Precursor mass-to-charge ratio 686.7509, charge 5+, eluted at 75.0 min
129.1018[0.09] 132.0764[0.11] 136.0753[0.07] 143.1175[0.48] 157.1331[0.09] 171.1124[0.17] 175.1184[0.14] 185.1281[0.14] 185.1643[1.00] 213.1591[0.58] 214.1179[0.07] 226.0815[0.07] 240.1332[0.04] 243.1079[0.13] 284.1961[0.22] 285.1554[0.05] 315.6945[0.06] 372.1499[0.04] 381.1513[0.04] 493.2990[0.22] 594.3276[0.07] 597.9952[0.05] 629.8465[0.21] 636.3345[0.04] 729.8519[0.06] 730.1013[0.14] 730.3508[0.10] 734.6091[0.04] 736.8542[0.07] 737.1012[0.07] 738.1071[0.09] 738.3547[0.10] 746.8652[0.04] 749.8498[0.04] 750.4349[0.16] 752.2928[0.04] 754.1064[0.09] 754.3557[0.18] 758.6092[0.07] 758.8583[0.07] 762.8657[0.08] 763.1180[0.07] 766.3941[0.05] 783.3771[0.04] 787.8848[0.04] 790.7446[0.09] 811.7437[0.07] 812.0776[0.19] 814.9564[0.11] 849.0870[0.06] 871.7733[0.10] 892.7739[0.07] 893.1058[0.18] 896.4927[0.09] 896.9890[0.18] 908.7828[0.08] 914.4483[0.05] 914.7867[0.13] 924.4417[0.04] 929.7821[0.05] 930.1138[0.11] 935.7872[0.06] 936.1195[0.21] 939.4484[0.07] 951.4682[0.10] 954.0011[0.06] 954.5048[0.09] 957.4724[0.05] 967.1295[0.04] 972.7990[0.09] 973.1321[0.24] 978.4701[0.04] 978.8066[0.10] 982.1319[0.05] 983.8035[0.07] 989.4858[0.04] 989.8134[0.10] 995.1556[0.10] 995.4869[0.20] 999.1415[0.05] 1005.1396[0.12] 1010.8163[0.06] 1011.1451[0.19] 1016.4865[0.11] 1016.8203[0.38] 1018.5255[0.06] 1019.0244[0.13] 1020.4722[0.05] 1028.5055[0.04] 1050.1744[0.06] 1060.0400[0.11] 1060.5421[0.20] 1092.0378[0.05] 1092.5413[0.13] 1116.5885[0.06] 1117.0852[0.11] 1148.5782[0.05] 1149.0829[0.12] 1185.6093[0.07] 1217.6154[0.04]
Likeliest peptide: VLAVNQENEHLM(+15.99)EDYEKLASDLLEWIRR
Reliability: confident, 99%
Next best: nothing close
Modified residues: oxidation on M12
Precursor error: +4.3 ppm
Intensity explained: 49%
Species: Homo sapiens
Observed mass: 3428.718 Da
Stretches of unproven order: V1-L2, N8-E9, K17-L18, S20-D21, L22-E24, W25-R27
Annotated peaks: 136.0753: imm Y; 175.1184: y1; 185.1643: a2; 213.1591: b2; 284.1961: b3; 285.1554: int(AVN); 315.6945: y4++; 372.1499: int(NQE); 381.1513: int(NEH); 493.2990: y7++; 594.3276: y9++; 597.9952: y14+++; 629.8465: y10++; 636.3345: y15+++; 750.4349: y12++; 811.7437: y19+++; 814.9564: y13++; 892.7739: y21+++; 893.1058: y21+++ iso1; 896.4927: y14++; 896.9890: y14++ iso1; 935.7872: y22+++; 936.1195: y22+++ iso1; 954.0011: y15++; 954.5048: y15++ iso1; 978.4701: y23+++; 978.8066: y23+++ iso1; 1016.4865: y24+++; 1016.8203: y24+++ iso1; 1018.5255: y16++; 1019.0244: y16++ iso1; 1060.0400: y17-CH4SO++; 1060.5421: y17-CH4SO++ iso1; 1092.0378: y17++; 1116.5885: y18-CH4SO++; 1117.0852: y18-CH4SO++ iso1; 1148.5782: y18++; 1149.0829: y18++ iso1

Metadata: The origin of the sample is Homo sapiens. Sample conditions: clinical group: histologically normal; time: fetal; material: heart; extract: basic reversed-phase peptide fractionation; method: basic reversed-phase fractionation, LTQ Orbitrap Elite; fraction: 17. Enzymatic digestion was performed using trypsin. The peptide ions were fragmented by HCD.